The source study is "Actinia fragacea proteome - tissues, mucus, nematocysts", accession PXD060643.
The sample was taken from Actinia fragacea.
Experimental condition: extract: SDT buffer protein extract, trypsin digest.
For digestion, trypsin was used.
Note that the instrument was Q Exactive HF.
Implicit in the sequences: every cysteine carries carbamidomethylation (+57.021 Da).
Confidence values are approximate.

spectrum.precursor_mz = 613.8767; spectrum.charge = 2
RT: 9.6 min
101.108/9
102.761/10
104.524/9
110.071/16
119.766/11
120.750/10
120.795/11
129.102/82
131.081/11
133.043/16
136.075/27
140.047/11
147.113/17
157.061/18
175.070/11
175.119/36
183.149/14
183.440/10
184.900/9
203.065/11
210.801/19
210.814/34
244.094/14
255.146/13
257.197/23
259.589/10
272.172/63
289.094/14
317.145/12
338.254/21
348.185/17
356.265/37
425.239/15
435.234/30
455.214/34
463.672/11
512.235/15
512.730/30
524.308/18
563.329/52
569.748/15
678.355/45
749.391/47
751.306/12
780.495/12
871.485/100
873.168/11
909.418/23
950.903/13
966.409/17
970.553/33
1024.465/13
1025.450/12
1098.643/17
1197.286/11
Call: KKVPVEVVSNK
How sure: very strong
Modified residues: none; Chemical formula: C55H99N15O16; Precursor mass error: -0.5 ppm; Share of listed intensity explained: 33%; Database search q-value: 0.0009; Neutral mass: 1225.739 Da; Order not shown by the fragments: P4-V7, S9-N10
Labelled peaks:
147.113  y1+ +K
348.185  y3+ +SN
871.485  y8+
970.553  y9+ +V
1098.643  y10+ +K
257.197  b2+ +KK
356.265  b3+ +V
780.495  b7+
129.102  y1-H2O+
338.254  b3-H2O+
101.108  a1+
425.239  VPVE internal
524.308  PVEVV internal